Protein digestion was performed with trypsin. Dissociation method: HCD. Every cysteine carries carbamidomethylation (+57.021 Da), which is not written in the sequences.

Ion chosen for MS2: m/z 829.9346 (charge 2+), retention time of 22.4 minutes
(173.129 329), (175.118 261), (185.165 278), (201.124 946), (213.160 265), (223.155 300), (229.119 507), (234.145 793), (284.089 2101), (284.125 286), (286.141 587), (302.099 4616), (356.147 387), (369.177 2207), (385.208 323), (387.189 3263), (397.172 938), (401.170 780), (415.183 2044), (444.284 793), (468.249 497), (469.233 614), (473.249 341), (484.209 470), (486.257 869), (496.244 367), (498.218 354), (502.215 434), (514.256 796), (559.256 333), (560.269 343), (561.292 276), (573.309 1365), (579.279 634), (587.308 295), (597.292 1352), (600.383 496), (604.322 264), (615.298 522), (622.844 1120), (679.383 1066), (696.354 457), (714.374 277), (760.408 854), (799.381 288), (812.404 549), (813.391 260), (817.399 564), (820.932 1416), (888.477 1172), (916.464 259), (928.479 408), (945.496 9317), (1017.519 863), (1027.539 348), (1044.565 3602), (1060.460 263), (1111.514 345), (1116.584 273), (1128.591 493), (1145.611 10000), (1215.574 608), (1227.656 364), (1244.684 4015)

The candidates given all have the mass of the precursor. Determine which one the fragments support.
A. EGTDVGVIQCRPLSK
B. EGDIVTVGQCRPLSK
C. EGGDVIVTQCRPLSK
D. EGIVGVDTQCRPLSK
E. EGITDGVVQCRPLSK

B, which is EGDIVTVGQCRPLSK. b and y ion matches: 7 for A, 19 for B, 6 for C, 6 for D and 6 for E.

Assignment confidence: 99%
Annotation: y10 (1145.611); y8 (945.496); b3 (302.099); y11 (1244.684); y9 (1044.565); a4 (387.189); b3-H2O (284.089); b4 (415.183); prec-H2O^2 (820.932); y10^2 (573.309); b6-H2O (597.292); y7 (888.477); y11^2 (622.844); y12^2 (679.383); internal-VT (201.124); b4-H2O (397.172); a5 (486.257); y6 (760.408); b5 (514.256); y2 (234.145); y4 (444.284); b11 (1215.574); internal-GDI (286.141); b6 (615.298); internal-DI (229.119); y5 (600.383); y10-NH3 (1128.591); b7-H2O (696.354); y8-NH3 (928.479); b5-H2O (496.244); y11-NH3 (1227.656); y9-NH3 (1027.539); y8^2 (473.249); internal-VT-CO (173.129); internal-GDIV (385.208); a6 (587.308); internal-IV-CO (185.165); b7 (714.374); internal-IV (213.160)